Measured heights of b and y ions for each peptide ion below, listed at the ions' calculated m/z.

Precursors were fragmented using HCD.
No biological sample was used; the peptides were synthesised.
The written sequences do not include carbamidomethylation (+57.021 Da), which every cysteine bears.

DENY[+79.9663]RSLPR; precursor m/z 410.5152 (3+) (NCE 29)
Peak: 136.5895 / 20 [y2^2],
Peak: 175.1190 / 140 [y1],
Peak: 245.0768 / 80 [b2],
Peak: 272.1717 / 669 [y2],
Peak: 314.6981 / 50 [y5^2],
Peak: 385.2558 / 50 [y3],
Peak: 436.2129 / 330 [y6^2],
Peak: 472.2878 / 80 [y4],
Peak: 493.2344 / 999 [y7^2],
Peak: 557.7557 / 80 [y8^2]

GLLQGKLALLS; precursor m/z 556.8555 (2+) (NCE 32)
Peak: 106.0499 / 130 [y1],
Peak: 171.1128 / 250 [b2],
Peak: 219.1339 / 400 [y2],
Peak: 284.1969 / 210 [b3],
Peak: 332.2180 / 20 [y3],
Peak: 391.2502 / 70 [b8^2],
Peak: 412.2554 / 70 [b4],
Peak: 415.2607 / 20 [y8^2],
Peak: 447.7922 / 30 [b9^2],
Peak: 469.2769 / 40 [b5],
Peak: 471.8028 / 30 [y9^2],
Peak: 597.3719 / 70 [b6],
Peak: 644.4341 / 30 [y6],
Peak: 701.4556 / 330 [y7],
Peak: 710.4559 / 180 [b7],
Peak: 781.4930 / 699 [b8],
Peak: 829.5142 / 170 [y8],
Peak: 894.5771 / 999 [b9],
Peak: 942.5983 / 70 [y9],
Peak: 1007.6612 / 40 [b10]

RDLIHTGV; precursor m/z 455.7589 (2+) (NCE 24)
Peak: 175.1077 / 55 [y2],
Peak: 276.1554 / 444 [y3],
Peak: 318.1848 / 555 [b5^2],
Peak: 368.7086 / 999 [b6^2],
Peak: 397.2194 / 500 [b7^2],
Peak: 413.2143 / 166 [y4],
Peak: 498.3035 / 389 [b4],
Peak: 635.3624 / 833 [b5]

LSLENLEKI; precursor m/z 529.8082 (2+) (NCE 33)
Peak: 132.1019 / 90 [y1],
Peak: 201.1234 / 599 [b2],
Peak: 260.1969 / 539 [y2],
Peak: 314.2074 / 20 [b3],
Peak: 389.2395 / 260 [y3],
Peak: 429.7502 / 50 [y7^2],
Peak: 443.2500 / 40 [b4],
Peak: 473.2662 / 20 [y8^2],
Peak: 502.3235 / 140 [y4],
Peak: 557.2930 / 190 [b5],
Peak: 616.3665 / 460 [y5],
Peak: 745.4091 / 599 [y6],
Peak: 799.4196 / 20 [b7],
Peak: 858.4931 / 679 [y7],
Peak: 927.5146 / 140 [b8],
Peak: 945.5251 / 999 [y8]

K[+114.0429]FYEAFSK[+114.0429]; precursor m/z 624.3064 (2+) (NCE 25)
Peak: 261.1557 / 659 [y1],
Peak: 348.1878 / 999 [y2],
Peak: 390.2136 / 230 [b2],
Peak: 495.2562 / 320 [y3],
Peak: 553.2769 / 220 [b3],
Peak: 566.2933 / 260 [y4],
Peak: 682.3195 / 200 [b4],
Peak: 695.3359 / 170 [y5],
Peak: 753.3566 / 260 [b5],
Peak: 858.3992 / 370 [y6],
Peak: 900.4250 / 669 [b6],
Peak: 987.4570 / 490 [b7],
Peak: 1005.4677 / 120 [y7]

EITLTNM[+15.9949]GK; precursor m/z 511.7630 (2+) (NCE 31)
Peak: 147.1128 / 10 [y1],
Peak: 204.1343 / 50 [y2],
Peak: 243.1339 / 170 [b2],
Peak: 340.1758 / 30 [y6^2],
Peak: 344.1816 / 50 [b3],
Peak: 351.1697 / 110 [y3],
Peak: 390.6996 / 30 [y7^2],
Peak: 465.2126 / 250 [y4],
Peak: 566.2603 / 999 [y5],
Peak: 672.3563 / 20 [b6],
Peak: 679.3444 / 360 [y6],
Peak: 780.3920 / 679 [y7]

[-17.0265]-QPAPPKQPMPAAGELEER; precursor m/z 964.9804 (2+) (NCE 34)
Peak: 175.1190 / 70 [y1],
Peak: 304.1616 / 90 [y2],
Peak: 377.1819 / 110 [b4],
Peak: 546.2882 / 50 [y4],
Peak: 602.3297 / 30 [b6],
Peak: 730.3882 / 190 [b7],
Peak: 732.3522 / 40 [y6],
Peak: 776.8931 / 20 [y14^2],
Peak: 803.3893 / 20 [y7],
Peak: 825.4194 / 280 [y15^2],
Peak: 874.4265 / 10 [y8],
Peak: 958.4815 / 20 [b9],
Peak: 971.4792 / 220 [y9],
Peak: 1102.5198 / 50 [y10],
Peak: 1199.5725 / 999 [y11],
Peak: 1327.6311 / 150 [y12],
Peak: 1455.7261 / 30 [y13],
Peak: 1552.7788 / 70 [y14]

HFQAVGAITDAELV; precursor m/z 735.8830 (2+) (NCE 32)
Peak: 118.0863 / 60 [y1],
Peak: 231.1703 / 440 [y2],
Peak: 285.1346 / 120 [b2],
Peak: 356.1823 / 250 [b7^2],
Peak: 412.7243 / 500 [b8^2],
Peak: 413.1932 / 50 [b3],
Peak: 463.2481 / 290 [b9^2],
Peak: 484.2303 / 230 [b4],
Peak: 520.7616 / 80 [b10^2],
Peak: 556.2802 / 170 [b11^2],
Peak: 583.2987 / 480 [b5],
Peak: 640.3202 / 200 [b6],
Peak: 711.3573 / 999 [b7],
Peak: 824.4413 / 549 [b8],
Peak: 925.4890 / 140 [b9],
Peak: 1040.5160 / 300 [b10],
Peak: 1111.5531 / 230 [b11],
Peak: 1240.5957 / 619 [b12]

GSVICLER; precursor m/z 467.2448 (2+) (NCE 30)
Peak: 145.0608 / 40 [b2],
Peak: 175.1190 / 90 [y1],
Peak: 244.1292 / 110 [b3],
Peak: 289.1418 / 20 [y4^2],
Peak: 304.1616 / 60 [y2],
Peak: 345.6838 / 100 [y5^2],
Peak: 357.2133 / 20 [b4],
Peak: 395.2180 / 10 [y6^2],
Peak: 417.2456 / 170 [y3],
Peak: 577.2762 / 999 [y4],
Peak: 690.3604 / 869 [y5],
Peak: 789.4287 / 130 [y6]

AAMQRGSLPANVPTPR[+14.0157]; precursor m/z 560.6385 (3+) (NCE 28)
Peak: 143.0815 / 10 [b2],
Peak: 242.6475 / 150 [y4^2],
Peak: 286.1874 / 40 [y2],
Peak: 387.2350 / 30 [y3],
Peak: 408.2133 / 10 [b8^2],
Peak: 433.2481 / 90 [y8^2],
Peak: 456.7396 / 60 [b9^2],
Peak: 484.2878 / 999 [y4],
Peak: 492.2582 / 50 [b10^2],
Peak: 549.2797 / 100 [b11^2],
Peak: 558.2817 / 10 [b5],
Peak: 583.3562 / 40 [y5],
Peak: 598.8138 / 110 [b12^2],
Peak: 697.3992 / 140 [y6],
Peak: 702.3351 / 60 [b7],
Peak: 703.8968 / 40 [y13^2],
Peak: 768.4363 / 60 [y7],
Peak: 769.4170 / 110 [y14^2],
Peak: 815.4193 / 440 [b8],
Peak: 865.4890 / 90 [y8],
Peak: 983.5091 / 100 [b10],
Peak: 1097.5520 / 240 [b11],
Peak: 1196.6205 / 50 [b12]

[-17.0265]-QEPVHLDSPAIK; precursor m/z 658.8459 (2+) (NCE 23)
Peak: 147.1128 / 490 [y1],
Peak: 241.0819 / 10 [b2],
Peak: 260.1969 / 220 [y2],
Peak: 331.2340 / 40 [y3],
Peak: 338.1347 / 120 [b3],
Peak: 428.2867 / 150 [y4],
Peak: 437.2031 / 50 [b4],
Peak: 440.7480 / 929 [y8^2],
Peak: 490.2822 / 10 [y9^2],
Peak: 493.7325 / 50 [b9^2],
Peak: 515.3188 / 519 [y5],
Peak: 529.2511 / 70 [b10^2],
Peak: 538.8086 / 999 [y10^2],
Peak: 574.2620 / 589 [b5],
Peak: 585.7931 / 20 [b11^2],
Peak: 630.3457 / 470 [y6],
Peak: 687.3461 / 320 [b6],
Peak: 743.4298 / 549 [y7],
Peak: 802.3730 / 420 [b7],
Peak: 880.4887 / 260 [y8],
Peak: 889.4050 / 140 [b8],
Peak: 1057.4949 / 410 [b10],
Peak: 1170.5790 / 350 [b11]

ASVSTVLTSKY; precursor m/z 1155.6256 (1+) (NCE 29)
Peak: 159.0764 / 21 [b2],
Peak: 258.1448 / 105 [b3],
Peak: 310.1761 / 263 [y2],
Peak: 345.1768 / 126 [b4],
Peak: 397.2082 / 231 [y3],
Peak: 446.2245 / 273 [b5],
Peak: 498.2558 / 736 [y4],
Peak: 545.2930 / 484 [b6],
Peak: 611.3399 / 999 [y5],
Peak: 658.3770 / 242 [b7],
Peak: 710.4083 / 273 [y6],
Peak: 759.4247 / 189 [b8],
Peak: 811.4560 / 147 [y7],
Peak: 846.4567 / 74 [b9],
Peak: 898.4880 / 200 [y8],
Peak: 974.5517 / 116 [b10],
Peak: 997.5565 / 63 [y9],
Peak: 1084.5885 / 21 [y10]

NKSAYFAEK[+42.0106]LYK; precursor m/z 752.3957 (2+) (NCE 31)
Peak: 147.1128 / 80 [y1],
Peak: 243.1452 / 350 [b2],
Peak: 310.1761 / 150 [y2],
Peak: 330.1772 / 90 [b3],
Peak: 401.2143 / 70 [b4],
Peak: 423.2602 / 50 [y3],
Peak: 593.3657 / 150 [y4],
Peak: 695.3743 / 80 [y11^2],
Peak: 722.4083 / 60 [y5],
Peak: 793.4454 / 270 [y6],
Peak: 940.5139 / 460 [y7],
Peak: 1103.5771 / 410 [y8],
Peak: 1174.6143 / 330 [y9],
Peak: 1194.6154 / 50 [b10],
Peak: 1261.6464 / 999 [y10]